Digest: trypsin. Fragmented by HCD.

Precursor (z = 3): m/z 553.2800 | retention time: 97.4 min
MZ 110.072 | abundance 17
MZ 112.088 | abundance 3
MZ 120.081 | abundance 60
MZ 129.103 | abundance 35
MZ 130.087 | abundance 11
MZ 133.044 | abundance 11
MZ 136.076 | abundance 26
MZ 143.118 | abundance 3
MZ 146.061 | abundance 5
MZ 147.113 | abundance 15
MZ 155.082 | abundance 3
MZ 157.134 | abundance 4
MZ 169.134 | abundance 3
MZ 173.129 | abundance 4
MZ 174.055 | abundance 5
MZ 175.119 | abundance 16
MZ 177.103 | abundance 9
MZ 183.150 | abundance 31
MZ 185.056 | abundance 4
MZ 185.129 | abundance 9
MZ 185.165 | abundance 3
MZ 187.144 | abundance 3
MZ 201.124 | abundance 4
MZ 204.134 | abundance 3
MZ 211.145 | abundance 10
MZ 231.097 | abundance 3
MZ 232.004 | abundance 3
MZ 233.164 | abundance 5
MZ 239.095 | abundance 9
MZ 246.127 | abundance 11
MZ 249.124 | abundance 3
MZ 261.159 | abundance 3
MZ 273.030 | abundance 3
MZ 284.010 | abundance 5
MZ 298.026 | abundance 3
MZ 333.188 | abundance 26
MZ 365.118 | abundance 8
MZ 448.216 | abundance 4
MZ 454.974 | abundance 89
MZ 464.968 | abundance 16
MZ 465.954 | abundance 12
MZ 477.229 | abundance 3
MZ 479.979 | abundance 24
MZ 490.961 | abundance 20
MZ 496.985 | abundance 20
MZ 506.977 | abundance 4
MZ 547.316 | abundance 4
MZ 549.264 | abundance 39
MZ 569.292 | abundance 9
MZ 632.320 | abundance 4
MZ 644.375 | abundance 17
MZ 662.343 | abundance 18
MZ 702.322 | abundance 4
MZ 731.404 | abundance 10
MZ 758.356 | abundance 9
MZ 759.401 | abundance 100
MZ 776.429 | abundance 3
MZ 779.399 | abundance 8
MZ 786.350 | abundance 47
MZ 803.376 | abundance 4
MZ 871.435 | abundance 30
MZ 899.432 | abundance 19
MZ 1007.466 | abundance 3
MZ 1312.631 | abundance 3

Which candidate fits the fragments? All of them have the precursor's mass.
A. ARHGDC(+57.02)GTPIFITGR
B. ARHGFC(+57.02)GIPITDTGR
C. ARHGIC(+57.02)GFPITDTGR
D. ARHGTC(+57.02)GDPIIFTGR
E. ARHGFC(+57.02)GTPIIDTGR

Choose B, ARHGFC(+57.02)GIPITDTGR. The number of matched b and y ions is 2 for A, 9 for B, 7 for C, 2 for D and 6 for E.

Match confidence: 0.99
Assigned peaks: 110.07 imm. H | 112.09 imm. R-NH3 | 120.08 imm. F | 133.04 imm. C(cam) | 175.12 y1 | 333.19 y3 | 448.22 y4 | 549.26 y5 | 569.29 b5 | 662.34 y6 | 758.36 a7 | 759.40 y7 | 786.35 b7 | 871.44 a8 | 899.43 b8